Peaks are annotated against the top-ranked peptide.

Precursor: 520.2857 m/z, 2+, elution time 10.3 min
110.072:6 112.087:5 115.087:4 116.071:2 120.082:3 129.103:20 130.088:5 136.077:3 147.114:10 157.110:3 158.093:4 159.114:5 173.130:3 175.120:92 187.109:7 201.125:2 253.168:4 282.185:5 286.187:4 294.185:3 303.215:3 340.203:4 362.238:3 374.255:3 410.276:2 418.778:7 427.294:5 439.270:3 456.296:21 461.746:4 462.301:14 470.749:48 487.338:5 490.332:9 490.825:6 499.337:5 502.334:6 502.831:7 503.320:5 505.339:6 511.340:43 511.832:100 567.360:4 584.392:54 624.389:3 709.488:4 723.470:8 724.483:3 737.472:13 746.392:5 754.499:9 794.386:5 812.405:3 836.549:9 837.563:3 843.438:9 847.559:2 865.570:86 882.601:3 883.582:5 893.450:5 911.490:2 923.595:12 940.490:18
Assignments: 112.09: immonium R-NH3, 120.08: immonium F, 129.10: y1-H2O, 130.09: y1-NH3, 136.08: immonium Y, 147.11: y1, 294.19: y2, 461.75: y7-H2O++, 470.75: y7++, 746.39: b6, 843.44: y6, 893.45: b7, 940.49: y7
ID: VPYRETFK
Chance of being right: 90%
Competing matches: -
Formula: C49H74N12O13; Calculated mass: 1038.5498 Da; Bonds covered: 4 of 7; Protein match: Elongation factor G (DEACI_2069, A0A8S0VWZ4); Residues whose order the peaks leave open: Y3-T6

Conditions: In terms of species, the sample is from Acididesulfobacillus acetoxydans. Sample conditions: strain: DSM 29876; material: cells; medium: anoxic basal medium with glycerol and yeast extract; time: mid-exponential phase; treatment: sulfate as electron acceptor (20 mM sulfate). The enzyme used for digestion was trypsin. MS/MS on Orbitrap Exploris 480, fragmentation by HCD.